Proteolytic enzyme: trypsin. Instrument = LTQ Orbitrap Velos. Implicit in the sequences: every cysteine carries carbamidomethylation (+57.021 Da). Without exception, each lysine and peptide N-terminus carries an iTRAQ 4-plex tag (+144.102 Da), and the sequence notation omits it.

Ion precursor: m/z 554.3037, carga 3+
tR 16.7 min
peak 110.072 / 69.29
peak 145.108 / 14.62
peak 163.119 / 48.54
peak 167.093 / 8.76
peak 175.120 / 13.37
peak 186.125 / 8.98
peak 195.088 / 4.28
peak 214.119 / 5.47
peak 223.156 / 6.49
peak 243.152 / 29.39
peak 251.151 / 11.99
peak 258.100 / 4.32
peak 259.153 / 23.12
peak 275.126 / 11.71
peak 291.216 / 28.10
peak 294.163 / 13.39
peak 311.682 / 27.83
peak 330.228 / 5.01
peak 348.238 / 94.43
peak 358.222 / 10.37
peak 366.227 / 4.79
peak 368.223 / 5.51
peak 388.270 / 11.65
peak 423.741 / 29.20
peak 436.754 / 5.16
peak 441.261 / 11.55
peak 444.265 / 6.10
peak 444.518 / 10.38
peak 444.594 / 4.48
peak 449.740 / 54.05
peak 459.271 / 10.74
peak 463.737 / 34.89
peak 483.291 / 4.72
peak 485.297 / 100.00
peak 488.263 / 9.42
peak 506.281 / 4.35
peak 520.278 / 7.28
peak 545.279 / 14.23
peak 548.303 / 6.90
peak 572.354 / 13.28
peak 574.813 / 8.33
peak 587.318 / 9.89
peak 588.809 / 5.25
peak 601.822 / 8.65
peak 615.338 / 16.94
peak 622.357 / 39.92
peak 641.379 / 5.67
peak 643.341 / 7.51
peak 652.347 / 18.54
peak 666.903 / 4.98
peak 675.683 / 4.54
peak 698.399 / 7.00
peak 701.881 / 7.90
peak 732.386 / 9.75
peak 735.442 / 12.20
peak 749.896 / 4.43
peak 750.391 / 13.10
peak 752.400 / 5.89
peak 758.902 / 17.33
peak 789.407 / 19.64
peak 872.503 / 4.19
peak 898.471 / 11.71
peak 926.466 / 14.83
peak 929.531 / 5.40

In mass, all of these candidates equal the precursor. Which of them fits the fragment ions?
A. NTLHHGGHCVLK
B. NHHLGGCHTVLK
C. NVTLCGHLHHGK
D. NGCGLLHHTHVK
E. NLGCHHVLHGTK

(C)
How many b and y ions match? 3 for A, 3 for B, 25 for C, 3 for D and 3 for E.

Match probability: 99%
What each peak is: y3+ (485.297), y2+ (348.238), H immonium (110.072), y4+ (622.357), b7++ (463.737), y3++ (243.152), y1+ (291.216), y4++ (311.682), b1+ (259.153), b6+ (789.407), y10++ (652.347), b7+ (926.466), intact tag (145.108), y8++ (545.279), b4+ (572.354), y5+ (735.442), internal HL (251.151), internal HH (275.126), a7+ (898.471), b3-H2O+ (441.261), b3+ (459.271), b2+ (358.222), b5+ (732.386), internal GH-CO (167.093), y9++ (601.822), y11++ (701.881), y10-H2O++ (643.341), b8++ (520.278), precursor-H2O+++ (548.303), internal HL-CO (223.156), y5++ (368.223), y7+ (929.531), b9++ (588.809), y6++ (436.754), a2+ (330.228), internal GH (195.088), y6+ (872.503)